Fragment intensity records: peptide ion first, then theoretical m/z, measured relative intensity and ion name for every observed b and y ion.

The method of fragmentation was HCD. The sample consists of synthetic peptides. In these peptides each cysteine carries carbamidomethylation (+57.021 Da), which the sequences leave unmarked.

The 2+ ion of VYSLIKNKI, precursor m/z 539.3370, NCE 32
- 132.102	8 (y1)
- 260.197	10 (y2)
- 263.139	42 (b2)
- 350.171	22 (b3)
- 364.755	5 (y6^2)
- 374.240	20 (y3)
- 408.271	20 (y7^2)
- 463.255	5 (b4)
- 489.803	33 (y8^2)
- 502.335	42 (y4)
- 615.419	33 (y5)
- 728.503	16 (y6)
- 815.535	100 (y7)
- 978.598	28 (y8)

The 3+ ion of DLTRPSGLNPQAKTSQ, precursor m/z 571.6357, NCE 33
- 147.076	20 (y1)
- 229.118	8 (b2)
- 234.108	6 (y2)
- 330.166	1 (b3)
- 331.677	1 (y6^2)
- 335.156	4 (y3)
- 364.190	2 (b7^2)
- 380.203	100 (y7^2)
- 420.732	2 (b8^2)
- 437.225	2 (y8^2)
- 463.251	12 (y4)
- 477.754	4 (b9^2)
- 486.267	12 (b4)
- 534.288	38 (y5)
- 614.320	1 (y12^2)
- 662.347	15 (y6)
- 670.352	2 (b6)
- 727.373	43 (b7)
- 740.399	1 (b14^2)
- 742.894	4 (y14^2)
- 759.400	47 (y7)
- 840.457	47 (b8)
- 873.442	1 (y8)
- 954.500	58 (b9)

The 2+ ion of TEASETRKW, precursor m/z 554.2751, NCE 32
- 205.097	3 (y1)
- 231.098	57 (b2)
- 302.135	10 (b3)
- 333.192	3 (y2)
- 389.167	2 (b4)
- 403.711	6 (y6^2)
- 439.230	27 (y7^2)
- 489.293	3 (y3)
- 503.751	9 (y8^2)
- 590.341	15 (y4)
- 719.383	13 (y5)
- 775.358	3 (b7)
- 806.416	44 (y6)
- 877.453	100 (y7)
- 903.453	5 (b8)
- 1006.495	6 (y8)